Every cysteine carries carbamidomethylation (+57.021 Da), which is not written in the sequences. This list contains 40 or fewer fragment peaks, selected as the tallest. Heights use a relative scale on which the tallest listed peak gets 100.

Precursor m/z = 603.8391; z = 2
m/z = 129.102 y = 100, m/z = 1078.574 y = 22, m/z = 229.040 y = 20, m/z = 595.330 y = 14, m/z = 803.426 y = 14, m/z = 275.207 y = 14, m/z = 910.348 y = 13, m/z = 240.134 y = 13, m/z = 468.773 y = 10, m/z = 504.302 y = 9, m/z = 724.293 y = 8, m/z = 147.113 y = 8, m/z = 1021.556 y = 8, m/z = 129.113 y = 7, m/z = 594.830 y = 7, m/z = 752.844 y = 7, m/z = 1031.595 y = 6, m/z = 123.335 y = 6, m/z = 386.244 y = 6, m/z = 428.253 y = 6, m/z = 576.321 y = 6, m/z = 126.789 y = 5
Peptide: KGEIFLDEKK
ID confidence: confident
Mods: none
Precursor mass error: -1.6 ppm
Intensity explained: 64%
Backbone bonds with an ion: 6 of 9
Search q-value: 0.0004
Protein's organism: Homo sapiens
Measured neutral mass: 1205.664 Da
Stretches of unproven order: E3-I4, F5-D7
Assigned peaks:
147.113  y1
275.207  y2
1021.556  y8
1078.574  y9
428.253  b4
803.426  b7
129.102  y1-H2O
386.244  y3-H2O
594.830  precursor-H2O 2+
595.330  precursor-NH3 2+

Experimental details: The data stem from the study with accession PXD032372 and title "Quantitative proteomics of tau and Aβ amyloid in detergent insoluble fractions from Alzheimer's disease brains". The sample is from Homo sapiens. Sample details: material: frontal cortex; clinical group: Alzheimer's disease. Proteolysis was carried out with Lys-N. Instrument used: Orbitrap Eclipse. Fragmentation used: HCD.